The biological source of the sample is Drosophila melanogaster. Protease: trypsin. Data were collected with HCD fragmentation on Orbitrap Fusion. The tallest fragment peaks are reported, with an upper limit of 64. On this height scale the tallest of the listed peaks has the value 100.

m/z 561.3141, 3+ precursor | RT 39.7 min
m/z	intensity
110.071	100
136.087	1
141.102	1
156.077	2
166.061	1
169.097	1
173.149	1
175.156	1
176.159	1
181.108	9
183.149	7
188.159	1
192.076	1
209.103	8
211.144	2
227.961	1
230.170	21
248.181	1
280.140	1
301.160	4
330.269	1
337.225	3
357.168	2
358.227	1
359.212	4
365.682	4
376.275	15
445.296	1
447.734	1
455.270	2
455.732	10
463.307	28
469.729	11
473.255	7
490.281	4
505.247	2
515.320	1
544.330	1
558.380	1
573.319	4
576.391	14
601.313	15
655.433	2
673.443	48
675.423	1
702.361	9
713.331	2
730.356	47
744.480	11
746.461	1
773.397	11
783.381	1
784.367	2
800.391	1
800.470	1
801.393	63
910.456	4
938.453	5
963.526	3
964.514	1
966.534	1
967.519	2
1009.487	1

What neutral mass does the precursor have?
That works out to 1680.920 Da: (m/z − 1.00728) × 3.

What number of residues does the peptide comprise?
A total of 11 residues.

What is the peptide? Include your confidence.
{"(tmt)-ENQEAHAPLSK(tmt)": "almost certain"}

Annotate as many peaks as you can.
H immonium at 110.07 | int AP-28 at 141.10 | int AP at 169.10 | int AH-28 at 181.11 | int PL-28 at 183.15 | int AH at 209.10 | int PL at 211.14 | tag ion at 230.17 | int AHA at 280.14 | y(4)^2 at 337.23 | b(1) at 359.21 | y(1) at 376.28 | y(2)-18 at 445.30 | y(2) at 463.31 | b(6)^2 at 469.73 | b(2) at 473.26 | b(7)^2 at 505.25 | y(3)-18 at 558.38 | a(3) at 573.32 | y(3) at 576.39 | b(3) at 601.31 | y(4)-18 at 655.43 | y(4) at 673.44 | a(4) at 702.36 | b(4)-17 at 713.33 | b(4) at 730.36 | y(5) at 744.48 | a(5) at 773.40 | b(5)-18 at 783.38 | b(5)-17 at 784.37 | b(5) at 801.39 | a(6) at 910.46 | b(6) at 938.45 | b(7) at 1009.49

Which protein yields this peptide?
RE18076p (Dmel\CG12011, Q8SZ38), residues 107 to 117.

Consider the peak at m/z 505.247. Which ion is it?
What appears at m/z 505.247 is b(7)^2, namely the first 7 residues (ENQEAHA), charge 2+.

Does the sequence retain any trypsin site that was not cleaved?
Missed cleavages: none.